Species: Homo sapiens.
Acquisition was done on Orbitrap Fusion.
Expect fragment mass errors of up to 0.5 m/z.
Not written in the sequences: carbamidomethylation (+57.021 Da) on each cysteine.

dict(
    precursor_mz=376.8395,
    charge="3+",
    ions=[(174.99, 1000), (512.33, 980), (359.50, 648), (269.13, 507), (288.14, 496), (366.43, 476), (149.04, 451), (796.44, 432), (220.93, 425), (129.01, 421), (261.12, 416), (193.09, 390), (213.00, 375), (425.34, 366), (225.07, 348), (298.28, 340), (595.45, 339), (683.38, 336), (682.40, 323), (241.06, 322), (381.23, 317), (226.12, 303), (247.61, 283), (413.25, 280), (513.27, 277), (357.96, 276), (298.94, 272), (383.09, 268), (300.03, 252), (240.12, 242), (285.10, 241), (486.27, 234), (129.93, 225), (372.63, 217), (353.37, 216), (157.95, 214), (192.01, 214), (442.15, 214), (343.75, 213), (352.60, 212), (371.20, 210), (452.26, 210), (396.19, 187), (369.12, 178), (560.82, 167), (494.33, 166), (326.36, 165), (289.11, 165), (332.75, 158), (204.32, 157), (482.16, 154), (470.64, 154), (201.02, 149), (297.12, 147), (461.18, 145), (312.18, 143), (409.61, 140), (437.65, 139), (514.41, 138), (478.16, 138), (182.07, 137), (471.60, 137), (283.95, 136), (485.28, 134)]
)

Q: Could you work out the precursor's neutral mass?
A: 1127.497 Da [(m/z − 1.00728) × 3].

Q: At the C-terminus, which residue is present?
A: Arginine, i.e. R.

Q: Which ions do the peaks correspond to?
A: y1 +R = 174.99, y2 +L = 288.14, y3 +H = 425.34, y4 +S = 512.33, b2 +HM = 269.13, b3 +N = 383.09, b6²⁺ +SM(ox)S = 352.60, a2 = 241.06, prec-H2O³⁺ = 371.20, y4 iso1 = 513.27

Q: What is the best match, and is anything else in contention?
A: HMNSM(ox)SHLR
Certainty: probable, 95%
Next best: HM(ox)NSMSHLR [outside chance, 5%]